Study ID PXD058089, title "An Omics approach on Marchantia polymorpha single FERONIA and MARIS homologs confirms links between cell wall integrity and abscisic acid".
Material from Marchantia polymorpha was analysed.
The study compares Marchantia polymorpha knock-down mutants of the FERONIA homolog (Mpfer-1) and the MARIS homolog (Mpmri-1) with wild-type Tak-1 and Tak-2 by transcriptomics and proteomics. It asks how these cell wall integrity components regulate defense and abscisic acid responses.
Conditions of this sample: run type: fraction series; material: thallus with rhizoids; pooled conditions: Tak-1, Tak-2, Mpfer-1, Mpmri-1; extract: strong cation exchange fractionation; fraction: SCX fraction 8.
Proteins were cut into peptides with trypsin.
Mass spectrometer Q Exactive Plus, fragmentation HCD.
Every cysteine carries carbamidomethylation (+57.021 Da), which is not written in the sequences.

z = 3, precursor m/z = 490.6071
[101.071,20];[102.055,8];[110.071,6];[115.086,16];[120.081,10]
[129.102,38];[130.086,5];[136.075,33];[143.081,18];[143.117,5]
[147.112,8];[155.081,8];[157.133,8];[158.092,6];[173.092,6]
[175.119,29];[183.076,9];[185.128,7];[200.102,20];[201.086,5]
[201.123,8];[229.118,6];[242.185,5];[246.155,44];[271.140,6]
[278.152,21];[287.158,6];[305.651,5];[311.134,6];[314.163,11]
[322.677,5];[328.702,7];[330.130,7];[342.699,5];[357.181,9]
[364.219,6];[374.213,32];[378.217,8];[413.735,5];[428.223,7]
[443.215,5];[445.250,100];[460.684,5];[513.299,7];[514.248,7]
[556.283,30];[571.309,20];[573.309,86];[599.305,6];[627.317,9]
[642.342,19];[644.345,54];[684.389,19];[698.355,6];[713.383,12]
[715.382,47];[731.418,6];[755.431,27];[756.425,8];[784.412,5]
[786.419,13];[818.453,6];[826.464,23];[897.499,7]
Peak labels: [(175.119, "y1"), (246.155, "y2"), (374.213, "y3"), (445.250, "y4"), (573.309, "y5"), (287.158, "y5^2"), (644.345, "y6"), (322.677, "y6^2"), (715.382, "y7"), (786.419, "y8"), (242.185, "b2"), (571.309, "b5"), (684.389, "b6"), (342.699, "b6^2"), (755.431, "b7"), (378.217, "b7^2"), (826.464, "b8"), (413.735, "b8^2"), (897.499, "b9"), (158.092, "y1-NH3"), (428.223, "y4-NH3"), (556.283, "y5-NH3"), (627.317, "y6-NH3"), (314.163, "y6-NH3^2"), (698.355, "y7-NH3"), (115.086, "int(AA-CO)"), (143.081, "int(AA)"), (157.133, "int(LA-CO)"), (173.092, "int(EA-CO)"), (183.076, "int(EA-H2O)"), (185.128, "int(LA)"), (200.102, "int(AQ)"), (201.086, "int(EA)"), (271.140, "int(AAQ)"), (330.130, "int(EAE)"), (443.215, "int(EAEL)"), (101.071, "imm. Q"), (102.055, "imm. E")]
Possible peptides: {"IKEAELAAAQAQAR": "95%"}
Elemental formula: C62H108N20O21
Monoisotopic mass: 1468.7998 Da
Precursor error: -0.2 ppm
Intensity explained: 74%
Neutral mass: 1468.799 Da
Residues whose order the peaks leave open: I1-K2, E3-E5